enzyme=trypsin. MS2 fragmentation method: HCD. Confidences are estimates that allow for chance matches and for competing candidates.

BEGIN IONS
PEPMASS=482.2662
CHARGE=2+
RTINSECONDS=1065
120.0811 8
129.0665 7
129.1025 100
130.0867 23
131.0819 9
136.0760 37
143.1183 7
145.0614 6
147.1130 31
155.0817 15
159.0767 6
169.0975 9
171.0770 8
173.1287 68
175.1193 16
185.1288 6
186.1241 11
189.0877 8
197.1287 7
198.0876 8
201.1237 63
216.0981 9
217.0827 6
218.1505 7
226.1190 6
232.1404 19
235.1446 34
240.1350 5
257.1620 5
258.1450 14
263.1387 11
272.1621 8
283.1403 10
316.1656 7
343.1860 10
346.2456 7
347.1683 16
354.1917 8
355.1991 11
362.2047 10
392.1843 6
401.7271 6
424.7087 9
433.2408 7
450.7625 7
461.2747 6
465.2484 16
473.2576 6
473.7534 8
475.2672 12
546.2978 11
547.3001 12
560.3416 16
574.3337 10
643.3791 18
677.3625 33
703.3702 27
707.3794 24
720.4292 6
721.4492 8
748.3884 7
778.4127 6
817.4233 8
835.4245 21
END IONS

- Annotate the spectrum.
  129.1025 [y1-H2O+], 677.3625 [y6+], 147.1130 [y1+], 130.0867 [y1-NH3+], 835.4245 [y8+], 258.1450 [y2-NH3+], 186.1241 [b2+], 362.2047 [y3+], 169.0975 [b2-NH3+], 473.7534 [precursor-NH3++], 817.4233 [b8+], 120.0811 [imm. F], 433.2408 [y4+], 316.1656 [int(PFA)], 778.4127 [y7+], 473.2576 [precursor-H2O++], 257.1620 [y2-H2O+]

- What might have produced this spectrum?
  KGTPFASQK (prob. 0.99)